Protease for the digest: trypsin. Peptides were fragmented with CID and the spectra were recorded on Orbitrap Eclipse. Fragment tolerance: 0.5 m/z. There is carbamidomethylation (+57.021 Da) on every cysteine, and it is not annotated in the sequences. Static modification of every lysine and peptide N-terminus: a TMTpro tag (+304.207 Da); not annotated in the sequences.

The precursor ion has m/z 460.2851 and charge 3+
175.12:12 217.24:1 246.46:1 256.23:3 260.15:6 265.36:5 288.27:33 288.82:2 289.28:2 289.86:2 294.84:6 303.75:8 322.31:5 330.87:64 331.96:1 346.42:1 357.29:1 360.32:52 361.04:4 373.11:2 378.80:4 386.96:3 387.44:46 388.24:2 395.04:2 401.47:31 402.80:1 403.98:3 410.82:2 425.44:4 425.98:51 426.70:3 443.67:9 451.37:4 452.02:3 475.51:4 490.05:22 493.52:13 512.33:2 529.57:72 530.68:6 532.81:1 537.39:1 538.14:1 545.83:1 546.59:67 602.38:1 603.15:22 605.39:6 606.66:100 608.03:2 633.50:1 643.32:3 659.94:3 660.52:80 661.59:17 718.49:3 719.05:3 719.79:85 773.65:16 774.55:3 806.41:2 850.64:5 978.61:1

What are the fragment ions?
y1 (175.12); y2 (288.27); y3 (401.47); y4 (529.57); y4^2+ (265.36); y5 (660.52); y5^2+ (330.87); y6 (773.65); y6^2+ (387.44); y7^2+ (443.67); b2 (493.52); b3 (606.66); b3^2+ (303.75); b4 (719.79); b4^2+ (360.32); b5 (850.64); b5^2+ (425.98); b6^2+ (490.05); b7^2+ (546.59); b8^2+ (603.15); b2-18 (475.51); y4 M+1 (530.68); y5 M+1 (661.59); y6 M+1 (774.55)

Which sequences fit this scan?
STLIMQLLR
P(correct): 99%